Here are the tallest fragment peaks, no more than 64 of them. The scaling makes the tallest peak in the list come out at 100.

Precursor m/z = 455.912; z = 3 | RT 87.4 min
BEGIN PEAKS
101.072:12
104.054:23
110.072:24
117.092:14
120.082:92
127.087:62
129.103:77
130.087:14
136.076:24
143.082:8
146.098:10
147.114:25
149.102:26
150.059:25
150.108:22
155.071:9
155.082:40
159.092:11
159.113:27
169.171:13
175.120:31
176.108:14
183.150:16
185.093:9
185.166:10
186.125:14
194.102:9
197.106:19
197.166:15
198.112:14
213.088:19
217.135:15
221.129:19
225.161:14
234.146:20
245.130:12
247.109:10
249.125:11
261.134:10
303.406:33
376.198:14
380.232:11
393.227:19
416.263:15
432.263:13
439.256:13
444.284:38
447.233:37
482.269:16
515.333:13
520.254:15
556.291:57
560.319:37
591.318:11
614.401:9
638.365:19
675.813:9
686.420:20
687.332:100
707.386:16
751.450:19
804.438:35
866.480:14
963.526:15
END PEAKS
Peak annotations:
120.082  F immonium
129.103  y1-H2O
127.087  a2
155.082  b2
444.284  y4
147.114  y1
110.072  H immonium
234.146  y2
638.365  y6
751.450  y7
482.269  y9(2+)
520.254  int PDLGH
963.526  y9
130.087  y1-NH3
866.480  y8
Top hit: GPFTPDLGHPISK, probability 99%
Modifications: none | Monoisotopic mass: 1364.7089 Da | Intensity explained: 34% | Cleavages seen: 8 of 12 | Taxon: Drosophila melanogaster | Neutral mass: 1364.714 Da | Termini: one end was not made by the enzyme

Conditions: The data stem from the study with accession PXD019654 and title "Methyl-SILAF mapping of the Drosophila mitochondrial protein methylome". The sample is from Drosophila melanogaster. Digestion was done with trypsin. Ion dissociation was performed by HCD.